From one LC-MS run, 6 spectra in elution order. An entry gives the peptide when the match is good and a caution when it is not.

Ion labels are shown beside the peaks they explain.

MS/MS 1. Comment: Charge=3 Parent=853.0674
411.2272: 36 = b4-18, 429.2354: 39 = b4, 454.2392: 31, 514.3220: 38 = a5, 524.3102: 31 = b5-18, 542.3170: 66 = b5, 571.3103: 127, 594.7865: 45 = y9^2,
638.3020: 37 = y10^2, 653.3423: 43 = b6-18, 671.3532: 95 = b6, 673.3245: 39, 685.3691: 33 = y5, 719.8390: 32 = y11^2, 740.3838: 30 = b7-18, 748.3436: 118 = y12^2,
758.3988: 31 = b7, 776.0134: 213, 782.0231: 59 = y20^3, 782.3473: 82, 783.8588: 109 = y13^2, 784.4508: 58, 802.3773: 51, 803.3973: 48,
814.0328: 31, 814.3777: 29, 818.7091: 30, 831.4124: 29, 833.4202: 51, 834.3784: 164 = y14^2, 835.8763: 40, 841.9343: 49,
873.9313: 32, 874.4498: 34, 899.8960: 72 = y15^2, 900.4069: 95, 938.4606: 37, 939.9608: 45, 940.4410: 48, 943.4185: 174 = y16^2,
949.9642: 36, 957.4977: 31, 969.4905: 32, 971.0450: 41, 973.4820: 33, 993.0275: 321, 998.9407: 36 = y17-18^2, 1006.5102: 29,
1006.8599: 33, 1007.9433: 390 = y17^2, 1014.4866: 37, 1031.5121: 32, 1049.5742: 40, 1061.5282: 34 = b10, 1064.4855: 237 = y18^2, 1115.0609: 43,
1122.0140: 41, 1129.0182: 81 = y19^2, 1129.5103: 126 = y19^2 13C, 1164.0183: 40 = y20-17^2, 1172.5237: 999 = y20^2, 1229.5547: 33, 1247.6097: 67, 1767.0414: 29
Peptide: VLSQ[+0.9840]IESMTAGYSDMKEYFVEK as its M+1 isotope (probable, 90%)

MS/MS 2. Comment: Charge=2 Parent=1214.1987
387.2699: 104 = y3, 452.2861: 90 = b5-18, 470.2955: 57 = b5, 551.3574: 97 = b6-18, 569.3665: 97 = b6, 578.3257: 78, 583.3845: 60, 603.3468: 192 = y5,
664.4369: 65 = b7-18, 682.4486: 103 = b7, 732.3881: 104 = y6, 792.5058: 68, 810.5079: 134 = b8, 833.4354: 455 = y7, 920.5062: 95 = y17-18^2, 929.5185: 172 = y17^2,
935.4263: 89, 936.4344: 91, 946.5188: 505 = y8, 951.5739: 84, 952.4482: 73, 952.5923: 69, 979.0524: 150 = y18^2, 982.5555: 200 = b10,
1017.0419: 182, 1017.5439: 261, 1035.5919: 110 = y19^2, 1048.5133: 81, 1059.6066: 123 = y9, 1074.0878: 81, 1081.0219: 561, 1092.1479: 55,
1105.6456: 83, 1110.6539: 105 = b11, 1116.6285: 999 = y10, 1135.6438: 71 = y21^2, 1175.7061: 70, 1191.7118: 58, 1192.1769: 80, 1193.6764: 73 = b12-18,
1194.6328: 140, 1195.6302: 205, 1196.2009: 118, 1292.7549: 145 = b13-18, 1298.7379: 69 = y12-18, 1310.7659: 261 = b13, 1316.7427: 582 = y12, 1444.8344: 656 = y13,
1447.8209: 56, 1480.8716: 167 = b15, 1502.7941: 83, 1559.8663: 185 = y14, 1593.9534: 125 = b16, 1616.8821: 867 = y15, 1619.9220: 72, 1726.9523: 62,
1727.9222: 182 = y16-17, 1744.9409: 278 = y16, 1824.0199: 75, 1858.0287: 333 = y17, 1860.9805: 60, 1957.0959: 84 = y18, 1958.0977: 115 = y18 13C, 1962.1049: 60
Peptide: VGSLLVLQGDKTVGIITETDLVR as its M+1 isotope (confident, 99%)

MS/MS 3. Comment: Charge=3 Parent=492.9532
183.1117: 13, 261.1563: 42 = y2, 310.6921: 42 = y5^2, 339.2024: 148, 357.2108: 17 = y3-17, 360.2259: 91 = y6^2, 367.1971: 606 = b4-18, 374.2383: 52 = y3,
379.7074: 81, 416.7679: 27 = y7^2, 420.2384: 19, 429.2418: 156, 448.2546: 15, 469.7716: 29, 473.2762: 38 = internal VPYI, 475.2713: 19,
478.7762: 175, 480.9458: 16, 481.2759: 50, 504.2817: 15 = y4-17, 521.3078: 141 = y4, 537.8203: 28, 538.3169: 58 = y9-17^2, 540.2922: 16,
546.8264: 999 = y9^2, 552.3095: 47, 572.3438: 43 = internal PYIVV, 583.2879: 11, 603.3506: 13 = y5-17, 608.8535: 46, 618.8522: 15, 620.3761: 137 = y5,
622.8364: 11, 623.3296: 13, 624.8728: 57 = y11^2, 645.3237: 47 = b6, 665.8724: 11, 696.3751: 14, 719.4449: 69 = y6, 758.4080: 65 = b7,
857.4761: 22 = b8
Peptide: Q[+0.9840]VGVPYIVVFLNK (confident, 98%)

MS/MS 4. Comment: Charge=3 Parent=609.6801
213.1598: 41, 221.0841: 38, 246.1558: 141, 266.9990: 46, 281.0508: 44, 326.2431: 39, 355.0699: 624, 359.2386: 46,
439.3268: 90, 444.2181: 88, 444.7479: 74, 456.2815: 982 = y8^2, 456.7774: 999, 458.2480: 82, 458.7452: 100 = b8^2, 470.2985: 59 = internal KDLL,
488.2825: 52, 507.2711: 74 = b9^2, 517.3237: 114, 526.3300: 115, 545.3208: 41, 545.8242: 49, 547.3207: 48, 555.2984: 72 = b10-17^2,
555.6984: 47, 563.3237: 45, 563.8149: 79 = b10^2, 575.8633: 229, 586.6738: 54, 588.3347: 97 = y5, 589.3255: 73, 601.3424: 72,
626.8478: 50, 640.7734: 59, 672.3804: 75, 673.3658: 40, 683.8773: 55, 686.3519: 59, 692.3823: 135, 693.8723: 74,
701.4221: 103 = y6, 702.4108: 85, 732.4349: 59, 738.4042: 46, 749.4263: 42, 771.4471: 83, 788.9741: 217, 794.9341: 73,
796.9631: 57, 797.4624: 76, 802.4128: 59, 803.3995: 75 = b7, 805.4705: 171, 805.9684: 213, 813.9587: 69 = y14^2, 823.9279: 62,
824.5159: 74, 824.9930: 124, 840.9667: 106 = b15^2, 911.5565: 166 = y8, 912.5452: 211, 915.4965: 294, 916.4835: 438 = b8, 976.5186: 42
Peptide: ISN[+0.9840]MKDLLPILEQIAK (possible, 45%); something unlisted (possible, 55%)

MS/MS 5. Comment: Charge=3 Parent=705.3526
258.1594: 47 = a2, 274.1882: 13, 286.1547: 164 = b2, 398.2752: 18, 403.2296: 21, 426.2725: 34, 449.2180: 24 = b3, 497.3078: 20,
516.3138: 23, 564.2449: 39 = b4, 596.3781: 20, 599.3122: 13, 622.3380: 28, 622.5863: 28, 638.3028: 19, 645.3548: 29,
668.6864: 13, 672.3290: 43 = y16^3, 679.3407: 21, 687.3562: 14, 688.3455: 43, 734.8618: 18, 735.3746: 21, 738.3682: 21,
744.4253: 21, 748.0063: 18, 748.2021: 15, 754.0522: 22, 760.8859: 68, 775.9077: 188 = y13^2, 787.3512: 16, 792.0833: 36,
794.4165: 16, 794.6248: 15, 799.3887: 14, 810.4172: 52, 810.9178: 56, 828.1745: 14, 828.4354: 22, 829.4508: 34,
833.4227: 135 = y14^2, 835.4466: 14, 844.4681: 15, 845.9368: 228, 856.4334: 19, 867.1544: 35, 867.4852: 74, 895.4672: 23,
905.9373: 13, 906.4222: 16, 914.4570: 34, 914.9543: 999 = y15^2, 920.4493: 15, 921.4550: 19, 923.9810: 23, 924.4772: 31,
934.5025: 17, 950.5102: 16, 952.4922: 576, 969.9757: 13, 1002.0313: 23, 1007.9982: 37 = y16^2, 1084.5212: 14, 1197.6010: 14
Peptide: VWYDPEGDFLEVLFEKK (possible, 50%); VWPGYVSDDLMLVNWYR as its M+1 isotope (unlikely, 5%); something unlisted (possible, 45%)
More than one sequence is compatible with the scan.

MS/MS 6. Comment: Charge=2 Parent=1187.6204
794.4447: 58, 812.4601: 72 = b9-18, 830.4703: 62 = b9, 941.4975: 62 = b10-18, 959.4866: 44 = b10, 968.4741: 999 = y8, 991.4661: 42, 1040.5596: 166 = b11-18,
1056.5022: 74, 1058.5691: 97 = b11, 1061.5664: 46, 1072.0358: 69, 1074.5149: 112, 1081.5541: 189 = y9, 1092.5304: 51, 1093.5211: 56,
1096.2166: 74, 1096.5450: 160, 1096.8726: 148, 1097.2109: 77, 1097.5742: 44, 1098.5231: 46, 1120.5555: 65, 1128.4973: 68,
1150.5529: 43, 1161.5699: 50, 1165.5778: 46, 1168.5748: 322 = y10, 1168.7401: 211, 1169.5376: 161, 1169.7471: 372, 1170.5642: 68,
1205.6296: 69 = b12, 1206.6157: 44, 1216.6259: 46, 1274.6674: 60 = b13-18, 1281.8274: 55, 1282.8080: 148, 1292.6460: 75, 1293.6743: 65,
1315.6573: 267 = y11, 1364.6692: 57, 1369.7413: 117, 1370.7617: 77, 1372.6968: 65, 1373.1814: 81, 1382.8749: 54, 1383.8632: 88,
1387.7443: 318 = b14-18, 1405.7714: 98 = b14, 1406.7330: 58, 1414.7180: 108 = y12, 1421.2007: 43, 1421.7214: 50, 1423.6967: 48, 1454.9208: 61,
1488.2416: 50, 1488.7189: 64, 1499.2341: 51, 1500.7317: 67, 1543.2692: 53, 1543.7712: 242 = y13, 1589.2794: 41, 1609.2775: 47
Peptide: SGLTVTGTIEVFSLPEGFVYEK as its M+1 isotope (probable, 90%)

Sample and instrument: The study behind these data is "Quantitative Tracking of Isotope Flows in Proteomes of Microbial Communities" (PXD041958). Conditions of this sample: organism: acid mine drainage microbial community; material: biofilm; time: time point 0; setting: laboratory bioreactor, 40 °C, aerobic. The digesting enzyme was trypsin. Mass spectrometer LTQ Orbitrap Velos, fragmentation CID.